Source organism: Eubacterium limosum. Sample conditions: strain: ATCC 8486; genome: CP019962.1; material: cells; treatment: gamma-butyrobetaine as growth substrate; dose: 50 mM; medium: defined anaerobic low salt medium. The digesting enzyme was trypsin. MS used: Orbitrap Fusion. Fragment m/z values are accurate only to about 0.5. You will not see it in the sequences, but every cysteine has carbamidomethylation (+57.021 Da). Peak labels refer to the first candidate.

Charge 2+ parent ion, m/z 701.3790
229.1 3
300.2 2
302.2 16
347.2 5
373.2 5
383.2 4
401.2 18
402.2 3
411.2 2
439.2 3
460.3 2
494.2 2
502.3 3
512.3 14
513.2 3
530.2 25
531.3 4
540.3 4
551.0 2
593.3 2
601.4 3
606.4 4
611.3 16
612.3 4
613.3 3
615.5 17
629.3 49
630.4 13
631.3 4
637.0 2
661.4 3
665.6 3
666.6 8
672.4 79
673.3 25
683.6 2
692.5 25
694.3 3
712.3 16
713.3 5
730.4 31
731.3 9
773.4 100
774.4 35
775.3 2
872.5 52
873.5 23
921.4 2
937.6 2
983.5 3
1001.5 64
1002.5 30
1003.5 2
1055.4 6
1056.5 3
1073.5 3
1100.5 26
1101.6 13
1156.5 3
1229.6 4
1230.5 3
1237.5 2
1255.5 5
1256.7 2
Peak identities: 347.2 y3, 460.3 y4, 672.4 y6, 773.4 y7, 872.5 y8, 1001.5 y9, 1100.5 y10, 1229.6 y11, 615.5 y11^2+, 302.2 b3, 401.2 b4, 530.2 b5, 629.3 b6, 730.4 b7, 1055.4 b10, 1156.5 b11, 1255.5 b12, 229.1 y2-NH3, 983.5 y9-H2O, 383.2 b4-H2O, 512.3 b5-H2O, 611.3 b6-H2O, 712.3 b7-H2O, 1237.5 b12-H2O, 373.2 a4, 502.3 a5, 601.4 a6, 692.5 prec-H2O^2+, 402.2 b4 M+1, 531.3 b5 M+1, 612.3 b6-H2O M+1, 630.4 b6 M+1, 673.3 y6 M+1, 713.3 b7-H2O M+1, 731.3 b7 M+1, 774.4 y7 M+1, 873.5 y8 M+1, 1002.5 y9 M+1, 1056.5 b10 M+1, 1101.6 y10 M+1, 1230.5 y11 M+1, 1256.7 b12 M+1
Rank 1: TAEVEVTPDLTVK (near certain)
Modified residues: none
Chemical formula: C61H104N14O23
Precursor mass error: +2.5 ppm
Backbone bonds with an ion: 10 of 12
Precursor neutral mass: 1400.743 Da